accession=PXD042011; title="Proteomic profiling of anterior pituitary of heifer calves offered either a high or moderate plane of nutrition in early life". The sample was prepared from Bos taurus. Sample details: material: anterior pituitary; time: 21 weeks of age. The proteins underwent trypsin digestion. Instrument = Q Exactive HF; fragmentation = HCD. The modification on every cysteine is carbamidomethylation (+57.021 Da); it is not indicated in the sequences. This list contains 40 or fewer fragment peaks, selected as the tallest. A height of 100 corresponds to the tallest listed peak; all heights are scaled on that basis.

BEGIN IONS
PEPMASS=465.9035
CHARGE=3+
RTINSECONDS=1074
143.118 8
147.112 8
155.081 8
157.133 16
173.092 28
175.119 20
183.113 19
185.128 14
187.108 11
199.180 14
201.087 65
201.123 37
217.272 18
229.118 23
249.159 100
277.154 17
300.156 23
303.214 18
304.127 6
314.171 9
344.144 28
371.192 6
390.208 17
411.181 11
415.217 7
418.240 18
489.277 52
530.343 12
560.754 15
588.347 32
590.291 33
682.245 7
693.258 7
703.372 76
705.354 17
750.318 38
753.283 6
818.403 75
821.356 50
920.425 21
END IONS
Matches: {"HDNAEDALNLKR": "very likely"}
Modifications: none; Molecular formula: C57H94N20O21; Error: -1.1 ppm; Cleavages seen: 5 of 11; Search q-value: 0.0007; Protein match: Leucine-rich PPR motif-containing protein, mitochondrial (LRPPRC, A0AAA9SR44); Order taken from the database: H1-D6, N9-L10
Fragment assignments: y1 175.12; y2 303.21; y4 530.34; b6 682.25; b7 753.28